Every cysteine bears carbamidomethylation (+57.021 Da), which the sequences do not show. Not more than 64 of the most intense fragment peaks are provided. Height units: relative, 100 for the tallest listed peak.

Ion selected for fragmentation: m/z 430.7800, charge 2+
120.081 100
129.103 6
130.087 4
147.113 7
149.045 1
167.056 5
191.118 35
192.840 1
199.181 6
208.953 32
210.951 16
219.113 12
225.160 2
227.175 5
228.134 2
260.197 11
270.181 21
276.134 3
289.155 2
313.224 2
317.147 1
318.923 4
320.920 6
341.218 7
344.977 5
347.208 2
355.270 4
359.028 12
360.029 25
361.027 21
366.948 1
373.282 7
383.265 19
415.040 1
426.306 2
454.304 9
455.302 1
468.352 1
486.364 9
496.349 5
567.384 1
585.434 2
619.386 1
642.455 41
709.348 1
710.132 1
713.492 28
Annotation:
  147.113 y1+ +K
  260.197 y2+ +I
  373.282 y3+ +L
  486.364 y4+ +I
  585.434 y5+ +V
  642.455 y6+ +G
  713.492 y7+ +A
  219.113 b2+ +FA
  276.134 b3+ +G
  129.103 y1-H2O+
  130.087 y1-NH3+
  355.270 y3-H2O+
  468.352 y4-H2O+
  191.118 a2+
  199.181 int. IL-CO
  227.175 int. IL
  228.134 int. AGV
  270.181 int. GVI
  341.218 int. AGVI
  383.265 int. GVIL
  120.081 imm. F
Sequences that fit:
1) FAGVILIK: 90%
Modified residues: none
Calculated mass: 859.5531 Da
Error: -8.9 ppm
Intensity explained: 67%
Protein's organism: Homo sapiens

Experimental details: This sample is of Homo sapiens origin. Tandem mass spectra were obtained by HCD.